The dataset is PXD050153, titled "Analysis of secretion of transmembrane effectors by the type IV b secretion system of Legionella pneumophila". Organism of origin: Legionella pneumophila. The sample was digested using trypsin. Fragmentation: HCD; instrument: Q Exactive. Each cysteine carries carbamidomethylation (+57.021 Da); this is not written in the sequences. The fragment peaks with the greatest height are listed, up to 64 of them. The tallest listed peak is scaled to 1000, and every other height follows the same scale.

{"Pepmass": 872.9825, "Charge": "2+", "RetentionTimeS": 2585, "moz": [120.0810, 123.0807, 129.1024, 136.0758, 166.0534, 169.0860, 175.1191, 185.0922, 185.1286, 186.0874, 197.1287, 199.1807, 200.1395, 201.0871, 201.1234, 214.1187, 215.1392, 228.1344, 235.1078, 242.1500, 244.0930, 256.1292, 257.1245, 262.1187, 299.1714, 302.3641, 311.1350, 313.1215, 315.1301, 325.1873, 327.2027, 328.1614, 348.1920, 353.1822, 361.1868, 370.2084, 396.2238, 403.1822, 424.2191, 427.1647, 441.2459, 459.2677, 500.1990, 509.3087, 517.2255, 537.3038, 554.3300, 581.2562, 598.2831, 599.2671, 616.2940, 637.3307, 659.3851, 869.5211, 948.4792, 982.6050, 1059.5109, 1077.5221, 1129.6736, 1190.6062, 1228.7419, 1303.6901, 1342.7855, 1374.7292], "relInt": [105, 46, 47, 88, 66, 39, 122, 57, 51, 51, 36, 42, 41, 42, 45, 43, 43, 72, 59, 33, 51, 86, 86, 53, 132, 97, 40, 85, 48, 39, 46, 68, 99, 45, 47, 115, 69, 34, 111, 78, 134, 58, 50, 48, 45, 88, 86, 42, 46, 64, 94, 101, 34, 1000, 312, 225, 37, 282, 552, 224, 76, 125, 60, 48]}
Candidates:
  TTAENVFIPITVGGGIR - secure, 99%
Modifications: none
Monoisotopic mass: 1743.9519 Da
Precursor error: -0.9 ppm
Bond coverage: 8 of 16
Precursor neutral mass: 1743.950 Da
Order taken from the database: T1-E4, P9-I10, T11-V12, G13-I16
Interpreted peaks:
869.5211  y(9)
1129.6736  y(11)
982.6050  y(10)
175.1191  y(1)
120.0810  imm. F
616.2940  b(6)
256.1292  b(3)-18
1228.7419  y(12)
228.1344  internal GGI
599.2671  b(6)-17
1342.7855  y(13)
459.2677  y(5)
185.0922  b(2)-18
244.0930  internal EN
500.1990  b(5)-17
315.1301  internal AEN
361.1868  internal NVF
598.2831  b(6)-18
517.2255  b(5)
201.1234  internal TV
214.1187  internal NV
215.1392  internal IT
201.0871  internal AE
197.1287  internal IT-18
659.3851  y(7)
403.1822  b(4)